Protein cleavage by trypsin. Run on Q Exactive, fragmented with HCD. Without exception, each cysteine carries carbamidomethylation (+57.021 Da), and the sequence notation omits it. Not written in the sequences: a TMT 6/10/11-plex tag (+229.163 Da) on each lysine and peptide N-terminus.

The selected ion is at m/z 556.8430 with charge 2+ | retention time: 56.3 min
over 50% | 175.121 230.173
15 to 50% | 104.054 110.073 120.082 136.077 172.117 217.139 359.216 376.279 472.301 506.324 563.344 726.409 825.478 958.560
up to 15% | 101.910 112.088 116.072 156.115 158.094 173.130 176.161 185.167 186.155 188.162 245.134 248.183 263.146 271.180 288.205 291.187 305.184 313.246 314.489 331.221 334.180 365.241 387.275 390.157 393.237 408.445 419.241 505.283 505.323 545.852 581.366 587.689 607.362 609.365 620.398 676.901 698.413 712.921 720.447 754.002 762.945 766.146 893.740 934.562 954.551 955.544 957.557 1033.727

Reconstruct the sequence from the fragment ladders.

Precursor record: m/z 556.8430 | charge 2+ | neutral mass 1111.671 Da.

Reading the y ions from the C-terminus, with water plus a proton (19.018) as the start:
y1 175.121: +156.103 = R
y2 288.205: +113.084 = L/I
y3 387.275: +99.070 = V
y5 607.362: +220.087 = a gap that fits G + Y (order open)
y6 720.447: +113.085 = L/I
The last y ion falls 392.23 short of MH+, which corresponds to Y with the terminal +229.16

The b-ion series, read from the N-terminus, with a start of 1.007 (one proton):
b1 393.237: +392.230 = Y with the terminal +229.16
b2 506.324: +113.087 = L/I
b3 563.344: +57.020 = G
b4 726.409: +163.065 = Y
b5 825.478: +99.069 = V
What remains between the final b ion and the whole peptide (MH+, less water)? 269.19 = a gap that fits L/I + R (order open)

Calculated mass 1111.659 Da; matched peptide YIGYVIR. The mass differences alone cannot distinguish L from I.

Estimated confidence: high
Labelled peaks:
112.09: R-NH3 immonium
136.08: Y immonium
158.09: y(1)-NH3
175.12: y(1)
230.17: intact tag
271.18: y(2)-NH3
288.21: y(2)
334.18: int. IGY
365.24: a(1)
387.28: y(3)
393.24: b(1)
506.32: b(2)
563.34: b(3)
607.36: y(5)
698.41: a(4)
720.45: y(6)
726.41: b(4)
825.48: b(5)